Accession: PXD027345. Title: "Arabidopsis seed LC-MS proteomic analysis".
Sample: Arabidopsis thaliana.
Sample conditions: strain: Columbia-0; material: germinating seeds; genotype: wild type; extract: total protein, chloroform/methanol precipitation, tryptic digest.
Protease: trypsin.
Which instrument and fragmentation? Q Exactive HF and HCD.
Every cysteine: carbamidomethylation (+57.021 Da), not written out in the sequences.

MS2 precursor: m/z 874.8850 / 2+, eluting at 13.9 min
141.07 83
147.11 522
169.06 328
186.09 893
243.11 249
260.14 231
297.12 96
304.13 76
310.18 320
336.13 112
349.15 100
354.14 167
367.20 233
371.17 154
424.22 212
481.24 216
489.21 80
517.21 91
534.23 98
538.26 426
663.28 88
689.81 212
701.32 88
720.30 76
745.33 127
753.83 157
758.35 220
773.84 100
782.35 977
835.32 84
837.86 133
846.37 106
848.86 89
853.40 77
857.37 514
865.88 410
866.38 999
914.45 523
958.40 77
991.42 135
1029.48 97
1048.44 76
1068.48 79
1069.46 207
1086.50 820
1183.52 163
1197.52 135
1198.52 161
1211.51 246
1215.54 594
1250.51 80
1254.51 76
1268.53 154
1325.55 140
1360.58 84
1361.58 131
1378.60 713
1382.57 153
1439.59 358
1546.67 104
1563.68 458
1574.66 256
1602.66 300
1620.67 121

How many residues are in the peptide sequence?
Number of residues: 17.

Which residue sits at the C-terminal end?
It is lysine (K).

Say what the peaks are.
147.11 = y_1, 310.18 = y_2, 367.20 = y_3, 424.22 = y_4, 481.24 = y_5, 538.26 = y_6, 701.32 = y_7, 758.35 = y_8, 914.45 = y_9, 1029.48 = y_10, 1086.50 = y_11, 1215.54 = y_12, 1378.60 = y_13, 689.81 = y_13^2, 753.83 = y_14^2, 1563.68 = y_15, 782.35 = y_15^2, 846.37 = y_16^2, 186.09 = b_2, 243.11 = b_3, 371.17 = b_4, 534.23 = b_5, 663.28 = b_6, 720.30 = b_7, 835.32 = b_8, 991.42 = b_9, 1048.44 = b_10, 1211.51 = b_11, 1268.53 = b_12, 1325.55 = b_13, 1382.57 = b_14, 1439.59 = b_15, 1602.66 = b_16, 1068.48 = y_11-H2O, 1069.46 = y_11-NH3, 1197.52 = y_12-H2O, 1198.52 = y_12-NH3, 1360.58 = y_13-H2O, 1361.58 = y_13-NH3, 745.33 = y_14-NH3^2, 1546.67 = y_15-NH3, 773.84 = y_15-NH3^2, 837.86 = y_16-NH3^2, 169.06 = b_2-NH3, 354.14 = b_4-NH3, 517.21 = b_5-NH3, 1250.51 = b_12-H2O, 1183.52 = a_11, 1574.66 = a_16, 865.88 = parent-H2O^2, 866.38 = parent-NH3^2, 349.15 = int GQY

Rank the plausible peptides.
GQGQYEGDRGYGGGGYK [high]

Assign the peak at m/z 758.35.
The peak at m/z 758.35 is y_8: the last 8 residues (GYGGGGYK), charge 1+.

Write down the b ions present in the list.
b2, b3, b4, b5, b6, b7, b8, b9, b10, b11, b12, b13, b14, b15 and b16.

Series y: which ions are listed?
y1, y2, y3, y4, y5, y6, y7, y8, y9, y10, y11, y12, y13, y14, y15 and y16.

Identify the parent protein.
Oleosin 21.2 kDa (At5g40420, Q39165), residues 25 to 41.